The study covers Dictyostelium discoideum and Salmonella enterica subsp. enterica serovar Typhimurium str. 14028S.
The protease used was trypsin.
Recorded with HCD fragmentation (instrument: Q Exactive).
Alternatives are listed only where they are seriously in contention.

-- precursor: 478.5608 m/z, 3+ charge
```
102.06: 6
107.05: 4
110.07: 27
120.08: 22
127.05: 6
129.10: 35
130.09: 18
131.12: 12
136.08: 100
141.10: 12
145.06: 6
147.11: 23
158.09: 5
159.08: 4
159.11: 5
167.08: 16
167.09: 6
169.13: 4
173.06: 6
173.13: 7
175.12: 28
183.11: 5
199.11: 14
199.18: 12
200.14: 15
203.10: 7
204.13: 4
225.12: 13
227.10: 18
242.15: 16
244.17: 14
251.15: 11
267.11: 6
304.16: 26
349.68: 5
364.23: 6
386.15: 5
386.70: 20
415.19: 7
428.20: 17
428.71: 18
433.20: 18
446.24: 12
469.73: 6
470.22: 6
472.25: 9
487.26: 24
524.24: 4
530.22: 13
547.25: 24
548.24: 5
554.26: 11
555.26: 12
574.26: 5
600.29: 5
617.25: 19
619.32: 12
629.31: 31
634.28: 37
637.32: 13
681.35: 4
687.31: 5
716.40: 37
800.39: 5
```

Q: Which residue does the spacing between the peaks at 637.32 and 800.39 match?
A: The gap comes to 163.07. The residue that fits is tyrosine (Y), residue mass 163.06.

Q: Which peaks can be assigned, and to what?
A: {"y1": 175.12, "y2": 304.16, "y3": 433.20, "y4": 547.25, "y5": 634.28, "b3": 364.23, "b6": 637.32, "b7": 800.39, "y1-NH3": 158.09, "y3-H2O": 415.19, "y4-NH3": 530.22, "y5-NH3": 617.25, "b6-H2O": 619.32, "a2": 199.18, "immonium E": 102.06, "immonium H": 110.07, "immonium Y": 136.08}

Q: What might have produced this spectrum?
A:
1. IIHQ(+0.98)SGYSNEER - 95%

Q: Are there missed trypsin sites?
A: No missed sites.

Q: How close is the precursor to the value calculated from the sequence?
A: Since the calculated m/z is 478.5600, the error works out to +1.6 ppm.

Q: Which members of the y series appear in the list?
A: y1, y2, y3, y4 and y5.

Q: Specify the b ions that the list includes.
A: b3, b6 and b7.